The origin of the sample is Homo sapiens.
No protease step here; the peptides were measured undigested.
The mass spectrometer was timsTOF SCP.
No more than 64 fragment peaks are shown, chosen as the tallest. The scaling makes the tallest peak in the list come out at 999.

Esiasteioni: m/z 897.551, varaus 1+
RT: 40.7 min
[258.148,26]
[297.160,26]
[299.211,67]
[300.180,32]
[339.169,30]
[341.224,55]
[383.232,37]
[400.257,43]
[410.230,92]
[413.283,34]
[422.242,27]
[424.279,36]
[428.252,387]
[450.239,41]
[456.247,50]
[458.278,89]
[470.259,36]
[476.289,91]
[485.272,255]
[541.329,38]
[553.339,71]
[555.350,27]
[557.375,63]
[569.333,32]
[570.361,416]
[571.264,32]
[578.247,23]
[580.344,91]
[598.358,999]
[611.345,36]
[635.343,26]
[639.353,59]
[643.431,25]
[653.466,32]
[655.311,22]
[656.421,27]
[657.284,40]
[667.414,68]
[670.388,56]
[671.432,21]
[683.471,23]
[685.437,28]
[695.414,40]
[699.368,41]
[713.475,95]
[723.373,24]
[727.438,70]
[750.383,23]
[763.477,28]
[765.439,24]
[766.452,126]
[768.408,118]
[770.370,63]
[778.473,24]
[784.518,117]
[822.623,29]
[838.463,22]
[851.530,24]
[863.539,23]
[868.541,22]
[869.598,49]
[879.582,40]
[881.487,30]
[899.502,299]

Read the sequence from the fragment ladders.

The precursor appears at m/z 897.551 with charge 1+; its neutral mass is 896.544 Da.

Beginning at a proton (1.007), read the b ions from the N-terminus:
b(n) 299.211: +298.204 = an unread stretch
b(n) 428.252: +129.041 = E
b(n) 485.272: +57.020 = G
b(n) 598.358: +113.086 = L/I
b(n) 695.414: +97.056 = P
b(n) 766.452: +71.038 = A
MH+ minus water minus the last b ion: 113.09 = L/I

So far the sequence reads <gap 298.204>EGLPAL, with masses in place of the unread parts. I and L are not distinguished.

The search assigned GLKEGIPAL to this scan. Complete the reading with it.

GLK accounts for the 298.204 gap (calc. 298.200).
Whole peptide: calculated 896.533 Da, measured 896.544.

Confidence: high
Annotated peaks:
413.283 y4
727.438 y7
299.211 b3
428.252 b4
485.272 b5
598.358 b6
695.414 b7
766.452 b8
580.344 b6-H2O
400.257 a4
570.361 a6
667.414 a7
258.148 internal KE